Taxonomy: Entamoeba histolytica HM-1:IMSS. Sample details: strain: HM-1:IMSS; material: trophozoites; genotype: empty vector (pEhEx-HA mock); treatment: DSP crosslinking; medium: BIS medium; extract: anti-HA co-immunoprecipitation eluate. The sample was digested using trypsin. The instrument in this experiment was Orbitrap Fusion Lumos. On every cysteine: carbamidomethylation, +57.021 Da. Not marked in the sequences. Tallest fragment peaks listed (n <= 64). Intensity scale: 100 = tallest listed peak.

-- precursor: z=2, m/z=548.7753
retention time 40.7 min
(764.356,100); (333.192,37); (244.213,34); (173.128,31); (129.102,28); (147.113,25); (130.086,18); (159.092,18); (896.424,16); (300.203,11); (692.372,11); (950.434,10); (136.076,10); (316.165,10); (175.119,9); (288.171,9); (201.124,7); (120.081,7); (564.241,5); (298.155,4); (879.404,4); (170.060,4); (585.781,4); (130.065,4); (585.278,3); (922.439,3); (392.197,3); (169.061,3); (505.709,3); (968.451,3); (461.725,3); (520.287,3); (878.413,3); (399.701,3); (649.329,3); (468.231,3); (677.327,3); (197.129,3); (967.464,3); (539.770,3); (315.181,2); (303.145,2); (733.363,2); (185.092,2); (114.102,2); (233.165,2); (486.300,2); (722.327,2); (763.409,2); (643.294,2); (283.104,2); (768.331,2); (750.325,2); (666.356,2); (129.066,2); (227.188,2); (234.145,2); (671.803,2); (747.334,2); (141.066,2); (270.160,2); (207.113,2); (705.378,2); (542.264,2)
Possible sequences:
1. SLYREDWK | 99%
Monoisotopic mass: 1095.5349 Da; Precursor mass error: +1.0 ppm; Bond coverage: 6 of 7; Measured neutral mass: 1095.536 Da
Peak annotations:
mz,ion
764.36,b6
333.19,y2
173.13,a2
129.10,y1-H2O
147.11,y1
130.09,y1-NH3
159.09,immonium W
896.42,y6
950.43,b7
136.08,immonium Y
316.17,y2-NH3
201.12,b2
564.24,internal-YRED
879.40,y6-NH3
922.44,a7
520.29,b4
878.41,y6-H2O
649.33,b5
539.77,precursor-H2O++
315.18,y2-H2O
733.36,y5
747.33,b6-NH3